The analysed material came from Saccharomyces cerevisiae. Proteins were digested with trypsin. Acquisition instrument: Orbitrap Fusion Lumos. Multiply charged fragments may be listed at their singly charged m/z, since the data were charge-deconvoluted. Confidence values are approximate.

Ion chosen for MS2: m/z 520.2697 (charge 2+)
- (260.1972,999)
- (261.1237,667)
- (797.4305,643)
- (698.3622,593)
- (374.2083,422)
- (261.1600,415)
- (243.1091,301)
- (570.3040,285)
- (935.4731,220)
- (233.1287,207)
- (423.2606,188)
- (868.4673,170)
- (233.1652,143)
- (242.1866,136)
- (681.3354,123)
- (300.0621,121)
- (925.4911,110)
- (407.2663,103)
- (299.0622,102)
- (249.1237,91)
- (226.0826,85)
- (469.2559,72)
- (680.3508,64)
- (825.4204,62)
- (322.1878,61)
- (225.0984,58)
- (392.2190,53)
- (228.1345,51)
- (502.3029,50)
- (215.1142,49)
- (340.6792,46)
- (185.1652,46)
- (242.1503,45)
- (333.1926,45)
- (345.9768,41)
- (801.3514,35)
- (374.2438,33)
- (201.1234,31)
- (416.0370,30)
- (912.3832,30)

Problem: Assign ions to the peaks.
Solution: y2 +FR (322.1878), y3 +F (469.2559), y4 +T (570.3040), y5 +Q (698.3622), y6 +V (797.4305), y7 +A (868.4673), y8 +G (925.4911), b3 +NGA (243.1091), y5-H2O (680.3508), y5-NH3 (681.3354), y5-H2O^2 (340.6792), b3-H2O (225.0984), b3-NH3 (226.0826), a3 (215.1142), int GAV (228.1345)

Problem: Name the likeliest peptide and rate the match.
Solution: NGAVQTFFR (99%)

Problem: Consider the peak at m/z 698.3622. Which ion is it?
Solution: Ion: y5. m/z: 698.3622. Corresponds to the last 5 residues (QTFFR), charge 1+.

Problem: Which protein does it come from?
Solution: Protein MON2 (MON2, P48563), residues 1047 to 1055.

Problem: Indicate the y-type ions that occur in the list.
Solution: y2, y3, y4, y5, y6, y7 and y8.